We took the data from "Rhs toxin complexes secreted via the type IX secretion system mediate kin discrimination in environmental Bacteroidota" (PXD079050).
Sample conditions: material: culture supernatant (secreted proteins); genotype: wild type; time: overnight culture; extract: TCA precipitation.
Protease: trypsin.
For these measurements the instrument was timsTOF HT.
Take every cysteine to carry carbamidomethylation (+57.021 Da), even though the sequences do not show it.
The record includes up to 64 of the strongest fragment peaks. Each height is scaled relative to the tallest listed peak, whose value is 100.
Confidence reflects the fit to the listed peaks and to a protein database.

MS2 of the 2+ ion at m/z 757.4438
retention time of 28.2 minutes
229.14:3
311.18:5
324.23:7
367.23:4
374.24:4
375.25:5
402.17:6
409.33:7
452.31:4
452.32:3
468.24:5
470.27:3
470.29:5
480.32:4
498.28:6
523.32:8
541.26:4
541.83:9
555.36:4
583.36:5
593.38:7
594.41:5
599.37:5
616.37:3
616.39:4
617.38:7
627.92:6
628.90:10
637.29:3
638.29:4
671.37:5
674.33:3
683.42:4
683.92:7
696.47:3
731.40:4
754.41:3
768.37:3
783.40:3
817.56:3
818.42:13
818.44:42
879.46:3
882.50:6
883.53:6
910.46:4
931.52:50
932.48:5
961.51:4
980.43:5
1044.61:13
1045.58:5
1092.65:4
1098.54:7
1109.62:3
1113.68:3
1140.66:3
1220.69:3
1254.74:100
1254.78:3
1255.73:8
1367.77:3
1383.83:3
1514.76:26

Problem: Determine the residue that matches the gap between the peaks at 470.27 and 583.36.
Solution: Observed difference: 113.09. Matching residue: leucine or isoleucine (L/I). Residue mass: 113.08.

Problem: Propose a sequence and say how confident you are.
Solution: MKPIIISDNKNLK, probability 0.99

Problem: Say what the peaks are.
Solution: 374.24 = y3, 616.39 = y5, 731.40 = y6, 818.44 = y7, 931.52 = y8, 1044.61 = y9, 1254.74 = y11, 470.27 = b4, 583.36 = b5, 1140.66 = b10, 1367.77 = b12, 683.42 = y12-NH3++, 324.23 = internal PII, 452.32 = internal KPII